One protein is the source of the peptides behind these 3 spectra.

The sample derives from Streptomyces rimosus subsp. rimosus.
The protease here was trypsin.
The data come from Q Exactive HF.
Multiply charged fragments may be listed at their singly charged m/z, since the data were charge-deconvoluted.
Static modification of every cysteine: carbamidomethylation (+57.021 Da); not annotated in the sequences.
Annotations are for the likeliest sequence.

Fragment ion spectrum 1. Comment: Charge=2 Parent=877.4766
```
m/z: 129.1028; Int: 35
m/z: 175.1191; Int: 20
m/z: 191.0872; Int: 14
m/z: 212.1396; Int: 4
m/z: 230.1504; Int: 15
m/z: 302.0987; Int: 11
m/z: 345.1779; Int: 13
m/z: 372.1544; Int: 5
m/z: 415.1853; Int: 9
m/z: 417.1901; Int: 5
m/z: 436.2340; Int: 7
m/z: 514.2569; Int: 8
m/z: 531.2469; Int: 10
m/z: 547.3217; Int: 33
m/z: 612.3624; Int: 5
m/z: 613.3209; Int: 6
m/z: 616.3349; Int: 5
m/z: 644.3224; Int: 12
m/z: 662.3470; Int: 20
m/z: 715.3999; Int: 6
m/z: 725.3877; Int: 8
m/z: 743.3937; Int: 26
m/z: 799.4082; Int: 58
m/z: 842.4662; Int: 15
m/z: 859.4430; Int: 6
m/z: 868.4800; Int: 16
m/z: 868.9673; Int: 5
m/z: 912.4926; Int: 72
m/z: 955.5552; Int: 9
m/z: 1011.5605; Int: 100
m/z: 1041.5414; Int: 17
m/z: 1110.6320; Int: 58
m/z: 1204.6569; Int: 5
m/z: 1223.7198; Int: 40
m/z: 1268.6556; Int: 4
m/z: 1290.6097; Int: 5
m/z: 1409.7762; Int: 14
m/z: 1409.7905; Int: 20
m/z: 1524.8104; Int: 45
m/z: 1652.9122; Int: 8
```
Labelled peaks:
175.1191 → y_1 +R
547.3217 → y_5
662.3470 → y_6 +D
799.4082 → y_7 +H
912.4926 → y_8 +L
1011.5605 → y_9 +V
1110.6320 → y_10 +V
1223.7198 → y_11 +L
612.3624 → y_11 2+
1409.7762 → y_13 +GE
1524.8104 → y_14 +D
1652.9122 → y_15 +K
230.1504 → b_2 +TK
345.1779 → b_3 +D
531.2469 → b_5 +GE
644.3224 → b_6 +L
743.3937 → b_7 +V
842.4662 → b_8 +V
955.5552 → b_9 +L
212.1396 → b_2-H2O
725.3877 → b_7-H2O
616.3349 → a_6
715.3999 → a_7
868.4800 → precursor-H2O 2+
868.9673 → precursor-NH3 2+
302.0987 → internal-DGE
415.1853 → internal-DGEL
Likeliest peptide: TKDGELVVLHDTSLAR
How sure: 0.99
Next best: n/a

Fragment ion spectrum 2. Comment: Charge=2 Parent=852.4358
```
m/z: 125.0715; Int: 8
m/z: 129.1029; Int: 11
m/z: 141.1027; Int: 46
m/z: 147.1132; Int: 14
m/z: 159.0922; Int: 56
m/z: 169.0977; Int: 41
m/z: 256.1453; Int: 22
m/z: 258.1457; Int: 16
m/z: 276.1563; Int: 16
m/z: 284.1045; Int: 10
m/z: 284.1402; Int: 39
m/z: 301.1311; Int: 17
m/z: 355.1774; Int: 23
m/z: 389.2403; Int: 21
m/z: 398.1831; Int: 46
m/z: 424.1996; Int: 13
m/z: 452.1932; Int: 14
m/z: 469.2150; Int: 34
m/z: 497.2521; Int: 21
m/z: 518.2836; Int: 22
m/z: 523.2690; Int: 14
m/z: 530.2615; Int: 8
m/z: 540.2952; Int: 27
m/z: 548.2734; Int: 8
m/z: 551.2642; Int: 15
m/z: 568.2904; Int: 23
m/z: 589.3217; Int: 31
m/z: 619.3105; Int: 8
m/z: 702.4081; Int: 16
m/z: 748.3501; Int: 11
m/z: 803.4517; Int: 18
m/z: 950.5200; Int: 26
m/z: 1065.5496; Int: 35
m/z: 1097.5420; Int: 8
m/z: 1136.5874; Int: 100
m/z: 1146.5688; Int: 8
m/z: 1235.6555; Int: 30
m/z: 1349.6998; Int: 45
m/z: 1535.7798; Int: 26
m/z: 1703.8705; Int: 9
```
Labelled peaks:
147.1132 → y_1 +K
276.1563 → y_2 +E
389.2403 → y_3 +I
518.2836 → y_4 +E
589.3217 → y_5 +A
702.4081 → y_6 +L
803.4517 → y_7 +T
950.5200 → y_8 +F
1065.5496 → y_9 +D
1136.5874 → y_10 +A
1235.6555 → y_11 +V
1349.6998 → y_12 +N
1535.7798 → y_13 +W
169.0977 → b_2 +AP
355.1774 → b_3 +W
568.2904 → b_5 +NV
129.1029 → y_1-H2O
258.1457 → y_2-H2O
452.1932 → b_4-NH3
551.2642 → b_5-NH3
1097.5420 → b_10-H2O
141.1027 → a_2
540.2952 → a_5
1703.8705 → precursor
256.1453 → internal-PW-CO
284.1402 → internal-PW
301.1311 → internal-WN
398.1831 → internal-PWN
497.2521 → internal-PWNV
159.0922 → W immonium
Likeliest peptide: APWNVADFTLAEIEK
How sure: 0.99
Next best: n/a

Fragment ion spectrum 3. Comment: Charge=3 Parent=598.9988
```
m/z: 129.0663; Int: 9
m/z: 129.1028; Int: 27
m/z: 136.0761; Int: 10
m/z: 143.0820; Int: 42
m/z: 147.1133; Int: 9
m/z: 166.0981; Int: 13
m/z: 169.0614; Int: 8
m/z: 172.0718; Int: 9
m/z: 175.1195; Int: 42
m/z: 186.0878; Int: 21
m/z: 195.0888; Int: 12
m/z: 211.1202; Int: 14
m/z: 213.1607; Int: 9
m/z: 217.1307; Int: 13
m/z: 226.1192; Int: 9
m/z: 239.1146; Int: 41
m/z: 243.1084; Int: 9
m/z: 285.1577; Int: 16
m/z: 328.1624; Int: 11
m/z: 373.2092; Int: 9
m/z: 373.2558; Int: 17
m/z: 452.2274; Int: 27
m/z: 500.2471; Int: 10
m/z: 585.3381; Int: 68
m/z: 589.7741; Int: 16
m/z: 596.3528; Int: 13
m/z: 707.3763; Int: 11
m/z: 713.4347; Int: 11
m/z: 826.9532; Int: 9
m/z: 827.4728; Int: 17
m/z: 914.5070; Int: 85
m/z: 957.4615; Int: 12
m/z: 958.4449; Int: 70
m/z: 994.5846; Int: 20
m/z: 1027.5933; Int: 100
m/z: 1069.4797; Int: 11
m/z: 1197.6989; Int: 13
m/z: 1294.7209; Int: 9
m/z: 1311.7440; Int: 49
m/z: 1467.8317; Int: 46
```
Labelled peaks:
175.1195 → y_1 +R
373.2558 → y_3 +VV
585.3381 → y_5 +PD
713.4347 → y_6 +K
827.4728 → y_7 +N
914.5070 → y_8 +S
1027.5933 → y_9 +I
1197.6989 → y_11 +GI
1311.7440 → y_12 +N
1467.8317 → y_14 +GV
826.9532 → y_16 2+ +GQ
143.0820 → b_2 +AA
328.1624 → b_4 +GQ
1294.7209 → y_12-NH3
129.0663 → internal-AG
172.0718 → internal-NG
186.0878 → internal-GQ
243.1084 → internal-GQG
285.1577 → internal-QGV
Likeliest peptide: AAGQGVNGIISNKPDVVR
How sure: 0.99
Next best: n/a

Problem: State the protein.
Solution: Glycerophosphoryl diester phosphodiesterase (ugpQ4, A0ABY3ZA53).

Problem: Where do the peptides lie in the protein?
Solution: TKDGELVVLHDTSLAR (73-88), APWNVADFTLAEIEK (100-114), AAGQGVNGIISNKPDVVR (268-285).

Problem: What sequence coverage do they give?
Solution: In residues: 49 of 293, or 17%.